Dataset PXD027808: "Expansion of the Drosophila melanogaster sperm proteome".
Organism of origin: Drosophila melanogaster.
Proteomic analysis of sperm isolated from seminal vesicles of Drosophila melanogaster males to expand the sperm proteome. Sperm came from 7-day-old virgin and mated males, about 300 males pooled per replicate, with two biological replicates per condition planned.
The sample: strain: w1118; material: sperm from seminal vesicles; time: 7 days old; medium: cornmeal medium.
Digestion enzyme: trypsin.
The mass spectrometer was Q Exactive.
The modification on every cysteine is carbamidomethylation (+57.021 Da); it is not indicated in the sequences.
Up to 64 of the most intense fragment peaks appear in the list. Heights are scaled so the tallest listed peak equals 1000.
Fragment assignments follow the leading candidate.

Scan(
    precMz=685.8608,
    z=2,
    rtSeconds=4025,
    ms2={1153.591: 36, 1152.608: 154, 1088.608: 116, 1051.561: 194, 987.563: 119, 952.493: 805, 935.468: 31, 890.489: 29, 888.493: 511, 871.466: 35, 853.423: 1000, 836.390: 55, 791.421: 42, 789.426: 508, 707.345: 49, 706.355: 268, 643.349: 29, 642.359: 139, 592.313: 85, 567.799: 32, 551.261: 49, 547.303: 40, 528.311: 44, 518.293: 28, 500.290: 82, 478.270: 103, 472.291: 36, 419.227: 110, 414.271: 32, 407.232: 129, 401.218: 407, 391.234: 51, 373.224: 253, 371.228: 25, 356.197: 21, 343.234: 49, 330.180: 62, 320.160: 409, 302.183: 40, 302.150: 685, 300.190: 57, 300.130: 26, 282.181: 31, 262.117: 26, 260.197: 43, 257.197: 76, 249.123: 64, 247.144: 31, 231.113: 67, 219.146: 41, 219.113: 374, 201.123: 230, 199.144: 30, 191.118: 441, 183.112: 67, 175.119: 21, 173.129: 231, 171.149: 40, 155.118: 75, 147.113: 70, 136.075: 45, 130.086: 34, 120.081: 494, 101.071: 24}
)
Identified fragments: 147.113 [y1], 260.197 [y2], 407.232 [y3], 478.270 [y4], 592.313 [y5], 706.355 [y6], 853.423 [y7], 952.493 [y8], 1051.561 [y9], 1152.608 [y10], 219.113 [b2], 320.160 [b3], 419.227 [b4], 518.293 [b5], 130.086 [y1-NH3], 343.234 [y3-CH4SO], 414.271 [y4-CH4SO], 528.311 [y5-CH4SO], 642.359 [y6-CH4SO], 789.426 [y7-CH4SO], 836.390 [y7-NH3], 888.493 [y8-CH4SO], 935.468 [y8-NH3], 987.563 [y9-CH4SO], 1088.608 [y10-CH4SO], 567.799 [y10-H2O(2+)], 302.150 [b3-H2O], 401.218 [b4-H2O], 500.290 [b5-H2O], 191.118 [a2], 391.234 [a4], 171.149 [internal VV-CO], 173.129 [internal TV-CO], 183.112 [internal TV-H2O], 199.144 [internal VV], 201.123 [internal TV], 231.113 [internal FT-H2O], 247.144 [internal VF], 249.123 [internal FT], 262.117 [internal FN], 282.181 [internal TVV-H2O], 300.130 [internal NNA], 300.190 [internal TVV], 120.081 [immonium F]
Ranked matches: {"AFTVVFNNAM(+15.99)LK": "secure, 99%"}
Formula: C63H99N15O17S
Calculated mass: 1369.7064 Da
Precursor mass error: +0.5 ppm
Bonds covered: 10 of 11
From protein: Male fertility factor kl5 (kl-5, Q5LJN5)
Taxon: Drosophila melanogaster
Stretches of unproven order: A1-F2